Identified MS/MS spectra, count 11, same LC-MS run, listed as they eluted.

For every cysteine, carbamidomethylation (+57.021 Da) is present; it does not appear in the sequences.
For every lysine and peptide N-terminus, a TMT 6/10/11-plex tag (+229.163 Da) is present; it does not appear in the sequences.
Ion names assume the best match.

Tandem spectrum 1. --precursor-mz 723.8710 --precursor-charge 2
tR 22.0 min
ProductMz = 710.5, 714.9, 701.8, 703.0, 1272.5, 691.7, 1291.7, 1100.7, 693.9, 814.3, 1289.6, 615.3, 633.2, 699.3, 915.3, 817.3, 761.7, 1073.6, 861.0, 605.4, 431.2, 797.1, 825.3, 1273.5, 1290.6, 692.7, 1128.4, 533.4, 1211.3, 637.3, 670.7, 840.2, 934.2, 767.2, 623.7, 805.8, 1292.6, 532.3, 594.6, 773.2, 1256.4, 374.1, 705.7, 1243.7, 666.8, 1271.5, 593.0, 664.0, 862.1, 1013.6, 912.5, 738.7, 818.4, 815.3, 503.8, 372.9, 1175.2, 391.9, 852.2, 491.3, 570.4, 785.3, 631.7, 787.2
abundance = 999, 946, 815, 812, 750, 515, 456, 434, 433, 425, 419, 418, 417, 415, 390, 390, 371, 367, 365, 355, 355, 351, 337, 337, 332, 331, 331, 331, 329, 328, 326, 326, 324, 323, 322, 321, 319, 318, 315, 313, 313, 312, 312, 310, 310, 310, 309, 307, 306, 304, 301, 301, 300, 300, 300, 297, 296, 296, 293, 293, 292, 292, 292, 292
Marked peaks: {"714.9": "parent-H2O(2+)", "1272.5": "b12", "814.3": "y8", "633.2": "b5", "915.3": "y9", "817.3": "b7", "1073.6": "y11", "431.2": "b3", "1273.5": "b12+i", "532.3": "b4", "374.1": "b2", "1013.6": "b9"}
Rank 1: GSGTTPSPVSGDR
Match probability: 0.99
Modified residues: only the fixed ones; Precursor mass error: -2.7 ppm; Residues whose order the peaks leave open: G1-S2, P6-S7, P8-V9, S10-D12

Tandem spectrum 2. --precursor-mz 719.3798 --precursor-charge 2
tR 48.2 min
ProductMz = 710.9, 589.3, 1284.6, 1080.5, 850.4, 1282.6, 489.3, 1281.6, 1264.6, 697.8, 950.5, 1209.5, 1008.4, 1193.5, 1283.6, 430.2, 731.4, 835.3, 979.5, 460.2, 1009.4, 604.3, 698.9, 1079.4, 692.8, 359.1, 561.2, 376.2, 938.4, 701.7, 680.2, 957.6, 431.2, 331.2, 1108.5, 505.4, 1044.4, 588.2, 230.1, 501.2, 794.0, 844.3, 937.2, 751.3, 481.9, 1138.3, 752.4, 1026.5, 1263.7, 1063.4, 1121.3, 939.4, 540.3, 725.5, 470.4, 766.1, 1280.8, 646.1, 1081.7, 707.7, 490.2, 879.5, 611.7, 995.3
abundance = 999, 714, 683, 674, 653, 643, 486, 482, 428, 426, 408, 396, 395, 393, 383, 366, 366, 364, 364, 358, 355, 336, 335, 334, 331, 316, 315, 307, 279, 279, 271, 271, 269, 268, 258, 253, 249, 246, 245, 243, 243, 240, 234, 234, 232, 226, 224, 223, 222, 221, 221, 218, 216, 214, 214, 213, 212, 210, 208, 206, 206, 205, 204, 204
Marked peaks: {"850.4": "y7", "1008.4": "y9", "430.2": "y4 or b2", "1079.4": "y10", "359.1": "y3 or b1", "331.2": "a1", "588.2": "b4", "501.2": "b3", "751.3": "b5", "1263.7": "b10", "540.3": "y10(2+)", "879.5": "b6"}
Rank 1: EAASYQEALAR
Match probability: 0.99
Modified residues: only the fixed ones; Precursor mass error: -0.8 ppm; Residues whose order the peaks leave open: E7-A10

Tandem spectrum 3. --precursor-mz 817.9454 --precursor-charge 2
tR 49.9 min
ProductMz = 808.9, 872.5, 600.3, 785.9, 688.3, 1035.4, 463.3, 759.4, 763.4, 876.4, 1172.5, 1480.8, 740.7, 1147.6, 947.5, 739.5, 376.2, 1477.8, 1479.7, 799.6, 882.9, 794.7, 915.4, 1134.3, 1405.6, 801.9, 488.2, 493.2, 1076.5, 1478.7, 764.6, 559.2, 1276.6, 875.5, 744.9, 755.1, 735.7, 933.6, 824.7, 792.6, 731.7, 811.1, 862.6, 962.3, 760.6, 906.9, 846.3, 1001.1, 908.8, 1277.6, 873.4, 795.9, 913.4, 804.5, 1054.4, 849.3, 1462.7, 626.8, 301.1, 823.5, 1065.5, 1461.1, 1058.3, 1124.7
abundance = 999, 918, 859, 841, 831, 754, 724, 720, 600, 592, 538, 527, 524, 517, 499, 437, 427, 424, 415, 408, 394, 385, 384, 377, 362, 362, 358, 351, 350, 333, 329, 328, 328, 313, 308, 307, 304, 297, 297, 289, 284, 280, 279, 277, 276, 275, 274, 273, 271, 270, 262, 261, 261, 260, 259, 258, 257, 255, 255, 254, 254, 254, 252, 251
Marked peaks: {"808.9": "parent-H2O(2+)", "872.5": "b6", "600.3": "y3", "688.3": "b4", "1035.4": "b7", "463.3": "y2", "759.4": "b5", "763.4": "y4", "876.4": "y5", "1172.5": "b8", "1147.6": "y8", "947.5": "y6", "376.2": "y1", "488.2": "b2", "1076.5": "y7", "764.6": "y4+i", "559.2": "b3", "1276.6": "y9", "1277.6": "y9+i", "873.4": "b6+i"}
Rank 1: EEAEALYHSK
Match probability: 0.99
Modified residues: only the fixed ones; Precursor mass error: +2.8 ppm; Residues whose order the peaks leave open: none

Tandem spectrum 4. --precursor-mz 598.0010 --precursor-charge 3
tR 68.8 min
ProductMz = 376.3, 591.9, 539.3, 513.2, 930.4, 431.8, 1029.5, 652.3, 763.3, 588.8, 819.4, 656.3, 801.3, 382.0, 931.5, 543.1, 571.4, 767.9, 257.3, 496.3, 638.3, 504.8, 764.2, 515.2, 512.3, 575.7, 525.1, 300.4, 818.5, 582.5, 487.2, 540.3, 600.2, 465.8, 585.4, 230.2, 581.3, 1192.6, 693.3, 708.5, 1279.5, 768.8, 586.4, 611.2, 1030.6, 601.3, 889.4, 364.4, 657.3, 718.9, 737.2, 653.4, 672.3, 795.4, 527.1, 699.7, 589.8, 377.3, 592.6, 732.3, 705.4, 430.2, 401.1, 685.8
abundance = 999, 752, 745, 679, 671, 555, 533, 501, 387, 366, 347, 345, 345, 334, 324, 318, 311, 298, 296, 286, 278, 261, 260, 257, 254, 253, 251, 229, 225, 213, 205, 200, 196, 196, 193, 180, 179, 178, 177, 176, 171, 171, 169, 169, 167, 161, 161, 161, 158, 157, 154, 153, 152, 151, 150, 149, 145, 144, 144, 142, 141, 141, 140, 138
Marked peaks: {"376.3": "y1", "591.9": "parent-H2O(3+)", "513.2": "y2", "930.4": "b6", "431.8": "y5(2+)", "1029.5": "b7", "763.3": "y4", "801.3": "b5", "931.5": "b6+i", "571.4": "b3", "257.3": "y2(2+)", "496.3": "y6(2+) or y2-NH3", "515.2": "b7(2+)", "487.2": "y6-H2O(2+)", "600.2": "y3", "465.8": "b6(2+)", "1192.6": "b8", "1279.5": "b9", "611.2": "y8(2+)", "1030.6": "b7+i", "672.3": "b4", "699.7": "b10-H2O(2+)", "377.3": "y1+i", "732.3": "y10(2+)", "401.1": "b5(2+)"}
Rank 1: VLETEEVYSHK
Match probability: 0.99
Modified residues: only the fixed ones; Precursor mass error: -0.5 ppm; Residues whose order the peaks leave open: L2-E3

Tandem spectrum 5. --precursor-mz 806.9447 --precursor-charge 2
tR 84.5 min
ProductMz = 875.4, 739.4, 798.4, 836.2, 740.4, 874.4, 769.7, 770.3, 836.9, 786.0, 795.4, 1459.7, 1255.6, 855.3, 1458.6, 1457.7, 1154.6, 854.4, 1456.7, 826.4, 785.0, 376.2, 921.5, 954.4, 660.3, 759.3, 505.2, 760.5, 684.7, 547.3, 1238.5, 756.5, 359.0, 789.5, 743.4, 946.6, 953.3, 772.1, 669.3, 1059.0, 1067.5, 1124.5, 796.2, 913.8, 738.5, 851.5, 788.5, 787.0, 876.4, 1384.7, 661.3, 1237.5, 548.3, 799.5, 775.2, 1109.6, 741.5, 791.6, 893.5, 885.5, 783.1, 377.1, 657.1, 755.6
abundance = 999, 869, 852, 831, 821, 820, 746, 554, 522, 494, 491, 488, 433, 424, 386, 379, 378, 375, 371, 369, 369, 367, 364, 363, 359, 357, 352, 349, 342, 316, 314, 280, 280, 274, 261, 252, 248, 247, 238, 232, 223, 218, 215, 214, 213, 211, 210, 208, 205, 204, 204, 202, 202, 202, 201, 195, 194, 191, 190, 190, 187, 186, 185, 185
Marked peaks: {"739.4": "y4", "874.4": "b6", "854.4": "y5", "376.2": "y1", "660.3": "b4", "759.3": "b5", "505.2": "y2", "547.3": "b3", "359.0": "b1", "953.3": "y6", "661.3": "b4+i", "1237.5": "b9"}
Rank 1: ETSLVDAYEK
Match probability: 0.99
Modified residues: only the fixed ones; Precursor mass error: -0.8 ppm; Residues whose order the peaks leave open: T2-S3, A7-Y8

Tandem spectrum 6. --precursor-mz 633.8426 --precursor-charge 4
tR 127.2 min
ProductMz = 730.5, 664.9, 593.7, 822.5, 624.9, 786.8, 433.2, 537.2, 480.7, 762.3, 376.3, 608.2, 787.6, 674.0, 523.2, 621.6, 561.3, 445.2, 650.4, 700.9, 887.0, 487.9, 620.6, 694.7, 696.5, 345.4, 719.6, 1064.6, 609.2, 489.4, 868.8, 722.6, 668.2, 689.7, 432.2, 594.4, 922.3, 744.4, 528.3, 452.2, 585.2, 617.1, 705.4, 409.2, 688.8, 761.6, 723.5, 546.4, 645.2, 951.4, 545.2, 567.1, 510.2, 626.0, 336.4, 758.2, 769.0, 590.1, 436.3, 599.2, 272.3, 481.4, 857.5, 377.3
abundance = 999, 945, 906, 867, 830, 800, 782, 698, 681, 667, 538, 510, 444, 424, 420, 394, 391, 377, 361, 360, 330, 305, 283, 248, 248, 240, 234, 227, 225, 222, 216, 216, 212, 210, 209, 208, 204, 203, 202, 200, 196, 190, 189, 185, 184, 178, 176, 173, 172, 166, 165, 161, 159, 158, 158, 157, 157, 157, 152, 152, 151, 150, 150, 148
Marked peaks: {"730.5": "b12(2+)", "664.9": "b11-H2O(2+)", "822.5": "b14(2+)", "786.8": "b13(2+)", "433.2": "y2", "480.7": "y7(2+)", "376.3": "y1", "608.2": "b10-H2O(2+)", "674.0": "b11(2+)", "561.3": "y3", "445.2": "y6(2+)", "650.4": "y10(2+)", "700.9": "y11(2+)", "887.0": "b15(2+)", "345.4": "y4(2+)", "922.3": "b16(2+)", "744.4": "y12(2+)", "645.2": "b4", "377.3": "y1+i"}
Rank 1: EGTQEEAASTLLLAEAQQGK
Match probability: 0.99
Modified residues: only the fixed ones; Precursor mass error: -2.8 ppm; Residues whose order the peaks leave open: E1-Q4, E5-A8

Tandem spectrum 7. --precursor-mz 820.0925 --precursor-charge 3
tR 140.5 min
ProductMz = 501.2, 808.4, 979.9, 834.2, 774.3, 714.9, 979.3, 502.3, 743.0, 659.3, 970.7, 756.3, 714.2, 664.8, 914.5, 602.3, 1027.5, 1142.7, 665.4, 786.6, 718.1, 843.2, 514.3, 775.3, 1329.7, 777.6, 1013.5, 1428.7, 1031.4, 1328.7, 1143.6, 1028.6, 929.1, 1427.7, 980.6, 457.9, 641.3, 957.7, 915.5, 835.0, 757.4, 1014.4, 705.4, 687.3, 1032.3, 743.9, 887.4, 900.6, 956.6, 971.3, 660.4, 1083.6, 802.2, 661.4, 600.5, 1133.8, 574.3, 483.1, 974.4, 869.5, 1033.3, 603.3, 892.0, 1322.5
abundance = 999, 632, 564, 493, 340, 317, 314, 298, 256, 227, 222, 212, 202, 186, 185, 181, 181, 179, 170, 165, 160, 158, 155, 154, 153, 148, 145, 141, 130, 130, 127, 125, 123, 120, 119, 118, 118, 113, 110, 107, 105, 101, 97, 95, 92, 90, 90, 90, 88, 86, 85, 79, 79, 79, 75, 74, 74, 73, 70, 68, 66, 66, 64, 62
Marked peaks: {"501.2": "y4", "979.9": "b18(2+)", "834.2": "b15-H2O(2+)", "774.3": "y7", "502.3": "y4+i", "743.0": "b13(2+)", "659.3": "y6", "970.7": "b18-H2O(2+)", "714.2": "b12(2+)", "664.8": "b11(2+)", "914.5": "b7", "602.3": "y5", "1027.5": "b8", "1142.7": "b9 or b21(2+)", "786.6": "b14(2+)", "843.2": "b15(2+)", "775.3": "y7+i", "1013.5": "y10-H2O", "1031.4": "y10", "1328.7": "b11", "1028.6": "b8+i", "929.1": "b17(2+)", "1427.7": "b12", "641.3": "y6-H2O", "915.5": "b7+i", "705.4": "b12-H2O(2+)", "687.3": "b5", "1032.3": "y10+i", "887.4": "y8", "900.6": "b16(2+)", "660.4": "y6+i", "600.5": "b10(2+)", "1133.8": "b21-H2O(2+)", "574.3": "b4", "483.1": "y4-H2O", "974.4": "y9", "869.5": "y8-H2O", "603.3": "y5+i"}
Rank 1: SEGALQVLDGEVGSLDGTPQTR
Match probability: 0.99
Modified residues: only the fixed ones; Precursor mass error: +0.3 ppm; Residues whose order the peaks leave open: S1-A4, Q6-V7, D9-G10, P19-R22

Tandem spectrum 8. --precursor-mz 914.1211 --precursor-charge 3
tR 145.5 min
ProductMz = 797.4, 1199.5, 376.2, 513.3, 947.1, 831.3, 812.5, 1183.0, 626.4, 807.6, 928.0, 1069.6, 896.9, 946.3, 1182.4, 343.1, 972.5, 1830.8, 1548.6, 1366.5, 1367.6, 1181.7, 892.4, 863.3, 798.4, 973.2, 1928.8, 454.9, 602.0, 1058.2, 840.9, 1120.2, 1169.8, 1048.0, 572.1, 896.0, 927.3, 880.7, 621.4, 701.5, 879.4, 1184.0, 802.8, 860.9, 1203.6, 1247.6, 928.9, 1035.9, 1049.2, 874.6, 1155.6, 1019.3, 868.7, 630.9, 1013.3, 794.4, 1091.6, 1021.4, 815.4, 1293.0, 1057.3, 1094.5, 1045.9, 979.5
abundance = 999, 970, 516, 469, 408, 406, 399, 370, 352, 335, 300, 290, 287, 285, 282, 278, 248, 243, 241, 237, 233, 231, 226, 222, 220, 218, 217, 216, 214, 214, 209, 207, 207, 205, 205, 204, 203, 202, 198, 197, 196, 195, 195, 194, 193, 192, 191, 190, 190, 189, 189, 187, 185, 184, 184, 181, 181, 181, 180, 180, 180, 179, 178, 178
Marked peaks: {"797.4": "b5", "1199.5": "y18(2+)", "376.2": "y1", "513.3": "y2", "812.5": "y4", "1183.0": "b18(2+)", "626.4": "y3", "343.1": "b1", "972.5": "y14(2+)", "1830.8": "y13", "1366.5": "b10", "1367.6": "b10+i", "892.4": "b6-H2O", "798.4": "b5+i", "1928.8": "b15", "1058.2": "b16(2+)", "802.8": "y11(2+)", "1094.5": "y16(2+)", "979.5": "a7"}
Rank 1: IPLEDIPEDDDECSAWLHK
Match probability: 0.99
Modified residues: only the fixed ones; Precursor mass error: -1.9 ppm; Residues whose order the peaks leave open: P2-L3, E4-D5, P7-E8, D11-A15

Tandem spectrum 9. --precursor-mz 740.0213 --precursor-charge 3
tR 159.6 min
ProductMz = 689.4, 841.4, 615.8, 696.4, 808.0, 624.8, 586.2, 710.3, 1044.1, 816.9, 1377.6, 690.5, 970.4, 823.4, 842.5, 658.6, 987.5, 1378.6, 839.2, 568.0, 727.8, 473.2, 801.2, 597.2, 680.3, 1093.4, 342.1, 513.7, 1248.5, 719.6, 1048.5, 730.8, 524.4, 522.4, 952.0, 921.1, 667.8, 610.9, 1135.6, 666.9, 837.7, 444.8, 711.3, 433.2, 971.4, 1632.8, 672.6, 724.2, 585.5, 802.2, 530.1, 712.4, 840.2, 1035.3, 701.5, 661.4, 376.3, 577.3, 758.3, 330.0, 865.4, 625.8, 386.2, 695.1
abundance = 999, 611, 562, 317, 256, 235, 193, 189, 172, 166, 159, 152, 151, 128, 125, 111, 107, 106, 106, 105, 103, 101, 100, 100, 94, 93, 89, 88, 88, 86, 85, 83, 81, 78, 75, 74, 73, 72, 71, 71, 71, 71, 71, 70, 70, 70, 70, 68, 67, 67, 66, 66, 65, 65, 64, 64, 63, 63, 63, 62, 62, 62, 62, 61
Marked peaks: {"689.4": "b9(2+)", "841.4": "y8", "615.8": "b8-H2O(2+)", "808.0": "b12-H2O(2+)", "624.8": "b8(2+)", "586.2": "y5", "1044.1": "b16(2+)", "816.9": "b12(2+)", "1377.6": "b9", "970.4": "y9", "823.4": "y8-H2O", "842.5": "y8+i", "987.5": "b15(2+)", "1378.6": "b9+i", "801.2": "b4", "680.3": "b9-H2O(2+)", "342.1": "y3-H2O", "1248.5": "b8", "1048.5": "b6", "921.1": "b14-H2O(2+)", "971.4": "y9+i", "1632.8": "b12", "802.2": "b4+i", "865.4": "b13(2+)"}
Rank 1: WQEQSCSLEPSAPEDLL
Match probability: 0.90
Modified residues: only the fixed ones; Precursor mass error: -1.9 ppm; Residues whose order the peaks leave open: W1-Q4, S5-C6, S7-L8, P10-A12, E14-D15

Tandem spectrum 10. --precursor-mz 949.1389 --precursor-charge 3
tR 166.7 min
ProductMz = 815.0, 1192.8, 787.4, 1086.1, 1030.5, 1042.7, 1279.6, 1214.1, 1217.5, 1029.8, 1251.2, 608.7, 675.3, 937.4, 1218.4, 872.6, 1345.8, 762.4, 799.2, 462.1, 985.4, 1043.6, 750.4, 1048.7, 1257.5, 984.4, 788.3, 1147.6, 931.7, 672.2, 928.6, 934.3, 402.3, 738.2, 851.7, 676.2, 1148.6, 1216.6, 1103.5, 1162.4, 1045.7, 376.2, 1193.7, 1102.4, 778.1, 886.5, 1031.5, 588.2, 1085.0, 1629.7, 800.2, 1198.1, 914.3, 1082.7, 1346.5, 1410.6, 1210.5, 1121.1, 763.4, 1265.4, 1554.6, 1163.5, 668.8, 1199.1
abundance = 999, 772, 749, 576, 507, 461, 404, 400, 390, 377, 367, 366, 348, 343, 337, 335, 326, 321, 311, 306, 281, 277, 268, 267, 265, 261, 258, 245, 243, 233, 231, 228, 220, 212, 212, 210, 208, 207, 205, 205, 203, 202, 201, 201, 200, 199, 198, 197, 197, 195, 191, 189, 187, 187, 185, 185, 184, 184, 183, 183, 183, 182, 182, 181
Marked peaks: {"815.0": "y15(2+)", "1192.8": "b19(2+)", "787.4": "b5", "1217.5": "b8", "1029.8": "y18(2+)", "1251.2": "y22(2+)", "608.7": "y11(2+)", "937.4": "y17(2+)", "1218.4": "b8+i", "872.6": "y16(2+)", "462.1": "y4", "1257.5": "b20(2+)", "788.3": "b5+i", "672.2": "b4", "1216.6": "y11", "1102.4": "b7", "1629.7": "b12"}
Rank 1: DTILDWEDSLPDRDLALADEASR
Match probability: 0.90
Modified residues: only the fixed ones; Precursor mass error: -1.1 ppm; Residues whose order the peaks leave open: T2-L4, S9-D12, R13-D19, A21-R23

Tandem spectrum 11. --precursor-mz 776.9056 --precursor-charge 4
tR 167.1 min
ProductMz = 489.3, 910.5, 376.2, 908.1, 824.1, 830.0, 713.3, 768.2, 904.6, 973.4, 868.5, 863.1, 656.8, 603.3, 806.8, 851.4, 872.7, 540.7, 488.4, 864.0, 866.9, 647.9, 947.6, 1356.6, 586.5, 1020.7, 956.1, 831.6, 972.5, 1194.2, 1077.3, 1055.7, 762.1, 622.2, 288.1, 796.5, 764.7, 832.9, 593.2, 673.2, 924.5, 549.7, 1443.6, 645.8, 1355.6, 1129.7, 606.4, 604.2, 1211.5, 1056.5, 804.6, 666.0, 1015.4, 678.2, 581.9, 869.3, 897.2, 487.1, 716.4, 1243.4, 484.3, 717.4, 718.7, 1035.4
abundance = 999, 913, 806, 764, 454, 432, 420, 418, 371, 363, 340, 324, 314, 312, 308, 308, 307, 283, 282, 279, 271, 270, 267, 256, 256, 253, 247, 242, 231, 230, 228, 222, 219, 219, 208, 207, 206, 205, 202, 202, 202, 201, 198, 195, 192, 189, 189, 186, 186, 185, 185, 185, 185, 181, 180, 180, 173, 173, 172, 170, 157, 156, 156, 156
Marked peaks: {"489.3": "y2", "376.2": "y1", "908.1": "b15(2+)", "851.4": "b14(2+)", "947.6": "y14(2+)", "831.6": "y12(2+)", "972.5": "b16(2+)", "1194.2": "b20(2+)", "673.2": "b5", "1443.6": "b12", "1129.7": "b19(2+)", "1211.5": "b10", "1015.4": "b17(2+)", "581.9": "y8(2+)", "897.2": "y13(2+)", "718.7": "y4"}
Rank 1: GEGEAPQSLLTMEEIQSVEETQIK
Match probability: 0.90
Modified residues: only the fixed ones; Precursor mass error: -2.2 ppm; Residues whose order the peaks leave open: G1-A5, P6-L10, V18-E19, T21-Q22

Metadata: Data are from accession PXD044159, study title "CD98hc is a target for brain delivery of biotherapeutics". The sample under study is from Homo sapiens. Proteins were subjected to digestion with trypsin. MS/MS on Orbitrap Fusion, fragmentation by CID. Low-resolution MS/MS; allow 0.5 m/z on fragment masses.